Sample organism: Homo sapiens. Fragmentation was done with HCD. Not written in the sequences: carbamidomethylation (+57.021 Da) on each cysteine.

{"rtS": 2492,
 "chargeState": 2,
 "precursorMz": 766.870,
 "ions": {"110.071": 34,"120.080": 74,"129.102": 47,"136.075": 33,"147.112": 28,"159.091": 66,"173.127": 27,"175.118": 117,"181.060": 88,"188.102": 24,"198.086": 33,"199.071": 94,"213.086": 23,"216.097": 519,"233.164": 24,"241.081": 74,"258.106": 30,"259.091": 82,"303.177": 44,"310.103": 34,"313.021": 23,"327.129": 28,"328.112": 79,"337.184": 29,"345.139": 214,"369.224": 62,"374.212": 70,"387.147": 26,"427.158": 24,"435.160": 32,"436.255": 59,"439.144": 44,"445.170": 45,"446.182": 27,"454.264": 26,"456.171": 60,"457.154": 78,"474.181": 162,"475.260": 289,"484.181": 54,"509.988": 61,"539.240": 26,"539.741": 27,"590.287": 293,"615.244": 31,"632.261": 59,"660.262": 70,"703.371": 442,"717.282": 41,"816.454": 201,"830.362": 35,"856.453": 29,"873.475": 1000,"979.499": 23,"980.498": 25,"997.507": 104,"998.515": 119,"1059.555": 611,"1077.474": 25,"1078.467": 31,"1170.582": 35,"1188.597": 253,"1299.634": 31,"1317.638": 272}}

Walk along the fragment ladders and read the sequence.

Precursor record: m/z 766.870 | charge 2+ | neutral mass 1531.725 Da.

y series | from C-terminus | start H2O + H+ (19.018):
y1 175.118: +156.100 = R
y2 303.177: +128.059 = Q
y3 374.212: +71.035 = A
y4 475.260: +101.048 = T
y5 590.287: +115.027 = D
y6 703.371: +113.084 = L/I
y7 816.454: +113.083 = L/I
y8 873.475: +57.021 = G
y9 1059.555: +186.080 = W
y10 1188.597: +129.042 = E
y11 1317.638: +129.041 = E
Delta (MH+ - last y): 215.09 = a gap that could be N + T, or Q + S

b series, N-terminal end first, starting from the mass of a proton (1.007):
b2 216.097: +215.090 = a gap that could be N + T, or Q + S
b3 345.139: +129.042 = E
b4 474.181: +129.042 = E
b5 660.262: +186.081 = W
b6 717.282: +57.020 = G
b7 830.362: +113.080 = L/I

Putting the steps together: <gap 215.090>EEWGLLDTAQR. This is not a full sequence. Read L as L or I.

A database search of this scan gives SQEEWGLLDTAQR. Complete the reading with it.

215.090 = SQ (calculated 215.091)
Its calculated mass is 1531.727 Da, and the precursor gives 1531.725.

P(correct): 99%
Assignments: 159.091: immonium W, 175.118: y1, 188.102: a2, 198.086: b2-H2O, 199.071: b2-NH3, 216.097: b2, 241.081: internal EE-H2O, 258.106: internal QE, 259.091: internal EE, 303.177: y2, 327.129: b3-H2O, 328.112: b3-NH3, 345.139: b3, 374.212: y3, 387.147: internal QEE, 427.158: internal EEW-H2O, 445.170: internal EEW, 456.171: b4-H2O, 457.154: b4-NH3, 474.181: b4, 475.260: y4, 590.287: y5, 632.261: a5, 660.262: b5, 703.371: y6, 717.282: b6, 816.454: y7, 830.362: b7, 856.453: y8-NH3, 873.475: y8, 1059.555: y9, 1170.582: y10-H2O, 1188.597: y10, 1299.634: y11-H2O, 1317.638: y11